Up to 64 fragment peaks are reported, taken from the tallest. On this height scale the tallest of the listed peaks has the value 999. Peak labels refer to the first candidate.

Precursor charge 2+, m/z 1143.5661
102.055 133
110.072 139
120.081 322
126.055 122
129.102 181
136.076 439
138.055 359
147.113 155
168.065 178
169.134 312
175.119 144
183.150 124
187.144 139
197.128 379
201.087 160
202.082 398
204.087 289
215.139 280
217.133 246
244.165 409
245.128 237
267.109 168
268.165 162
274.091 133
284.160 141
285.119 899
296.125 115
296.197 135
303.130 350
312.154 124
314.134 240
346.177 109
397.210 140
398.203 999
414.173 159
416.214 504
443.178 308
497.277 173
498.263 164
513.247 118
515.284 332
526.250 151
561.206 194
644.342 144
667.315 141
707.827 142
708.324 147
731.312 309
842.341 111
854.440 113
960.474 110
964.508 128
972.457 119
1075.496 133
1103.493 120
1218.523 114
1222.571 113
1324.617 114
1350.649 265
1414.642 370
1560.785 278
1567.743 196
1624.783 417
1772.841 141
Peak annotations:
b4-H2O: 398.203
b3-H2O: 285.119
b4: 416.214
y15: 1624.783
b2: 202.082
int. PV: 197.128
y13: 1414.642
b3: 303.130
b5: 515.284
immonium F: 120.081
int. PV-CO: 169.134
y7: 731.312
int. TI: 215.139
y15-CH4SO: 1560.785
y13-CH4SO: 1350.649
int. FP-CO: 217.133
int. FP: 245.128
y5: 561.206
b5-H2O: 497.277
y4: 414.173
y13 2+ M+1: 708.324
b6-H2O: 644.342
y13 2+: 707.827
y7-CH4SO: 667.315
immonium H: 110.072
int. TI-CO: 187.144
int. PVD: 312.154
y10: 1103.493
y9: 972.457
y11: 1218.523
y8-NH3: 842.341
Call: NSTIVFPLPVDMLQGIM(ox)GSNH
Assignment confidence: near certain
Next best: none found
Formula: C100H160N26O31S2
Precursor mass error: -0.3 ppm
Matched intensity: 60%
Cleavages seen: 12 of 20
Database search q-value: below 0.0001
Protein's organism: Mus musculus

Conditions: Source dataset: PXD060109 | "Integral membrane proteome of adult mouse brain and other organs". The sample derives from Mus musculus. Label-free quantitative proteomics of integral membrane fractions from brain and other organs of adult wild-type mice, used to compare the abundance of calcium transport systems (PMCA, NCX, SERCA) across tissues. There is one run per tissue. Enzyme used for proteolysis: trypsin.